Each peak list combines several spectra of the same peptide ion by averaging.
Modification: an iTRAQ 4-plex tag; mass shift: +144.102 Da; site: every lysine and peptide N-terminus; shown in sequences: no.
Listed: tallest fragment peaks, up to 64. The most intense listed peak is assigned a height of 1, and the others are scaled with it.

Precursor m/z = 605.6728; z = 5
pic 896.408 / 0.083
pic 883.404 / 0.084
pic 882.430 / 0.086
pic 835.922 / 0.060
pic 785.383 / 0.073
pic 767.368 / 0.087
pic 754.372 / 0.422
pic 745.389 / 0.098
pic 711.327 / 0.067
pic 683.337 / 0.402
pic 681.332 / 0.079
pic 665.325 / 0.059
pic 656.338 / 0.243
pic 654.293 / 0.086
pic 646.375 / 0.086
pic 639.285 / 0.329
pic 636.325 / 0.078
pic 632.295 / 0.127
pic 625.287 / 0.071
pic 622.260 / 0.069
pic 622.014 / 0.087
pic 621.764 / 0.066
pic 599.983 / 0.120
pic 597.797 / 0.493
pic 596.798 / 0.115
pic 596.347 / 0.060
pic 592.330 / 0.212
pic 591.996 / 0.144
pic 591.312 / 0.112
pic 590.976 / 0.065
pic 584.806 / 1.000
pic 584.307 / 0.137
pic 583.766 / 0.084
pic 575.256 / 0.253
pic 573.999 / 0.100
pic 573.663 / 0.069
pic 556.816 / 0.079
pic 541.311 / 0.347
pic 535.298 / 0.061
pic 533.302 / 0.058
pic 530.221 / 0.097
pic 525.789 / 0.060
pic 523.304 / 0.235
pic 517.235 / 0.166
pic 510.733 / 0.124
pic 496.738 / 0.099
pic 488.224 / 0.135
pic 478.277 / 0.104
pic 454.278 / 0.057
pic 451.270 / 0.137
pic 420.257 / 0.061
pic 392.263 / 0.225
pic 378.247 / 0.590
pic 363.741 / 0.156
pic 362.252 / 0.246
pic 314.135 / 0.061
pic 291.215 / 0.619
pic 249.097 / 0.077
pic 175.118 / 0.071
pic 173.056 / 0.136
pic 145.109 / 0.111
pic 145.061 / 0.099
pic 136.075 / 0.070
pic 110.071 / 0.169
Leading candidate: DQEHTQHEQPNDSAHGHFEDYSK
Certainty: confident
Modified residues: only the fixed ones; Formula: C122[13C]6H182N38[15N]2O46; Theoretical neutral mass: 3023.3274 Da; Bond coverage: 13 of 22
Annotated peaks: y1 at 291.22, y2 at 378.25, y3 at 541.31, y4 at 656.34, y5 at 785.38, y9++ at 632.30, y11++ at 711.33, b3 at 517.24, b4 at 654.29, b6 at 883.40, b7++ at 510.73, b8++ at 575.26, b9++ at 639.29, y3-H2O at 523.30, y5-H2O at 767.37, internal-PNDSAH at 622.26, H immonium at 110.07, Y immonium at 136.08, cleaved tag at 145.11

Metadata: Species of origin: Plasmodium falciparum. Fragmentation method: HCD.